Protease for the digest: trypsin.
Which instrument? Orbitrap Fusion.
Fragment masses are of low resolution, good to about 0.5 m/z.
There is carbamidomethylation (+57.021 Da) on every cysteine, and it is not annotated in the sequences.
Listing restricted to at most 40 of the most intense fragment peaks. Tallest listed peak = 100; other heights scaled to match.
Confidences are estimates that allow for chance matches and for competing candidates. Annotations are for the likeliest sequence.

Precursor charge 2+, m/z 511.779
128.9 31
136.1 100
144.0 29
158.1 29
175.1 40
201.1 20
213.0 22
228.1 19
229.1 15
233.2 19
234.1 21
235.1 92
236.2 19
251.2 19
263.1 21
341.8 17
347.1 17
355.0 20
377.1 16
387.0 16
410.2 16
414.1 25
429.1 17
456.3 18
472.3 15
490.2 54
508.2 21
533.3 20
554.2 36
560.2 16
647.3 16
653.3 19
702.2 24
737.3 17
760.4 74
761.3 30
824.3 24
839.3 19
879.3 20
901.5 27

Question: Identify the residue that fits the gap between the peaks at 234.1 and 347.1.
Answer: The separation is 113.0, consistent with leucine or isoleucine (L/I) at residue mass 113.1.

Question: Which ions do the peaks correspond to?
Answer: y2+ (234.1), a2+ (235.1), b2+ (263.1), y3+ (347.1), b4-H2O+ (472.3), b4+ (490.2), y5+ (533.3), y6+ (647.3), y7+ (760.4), y7+ M+1 (761.3)

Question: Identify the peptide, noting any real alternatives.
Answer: YVLNADISK
Confidence in the match: firm, 99%
Other possibilities: none in contention

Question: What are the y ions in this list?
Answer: y2, y3, y5, y6 and y7.

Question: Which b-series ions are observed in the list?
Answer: b2 and b4.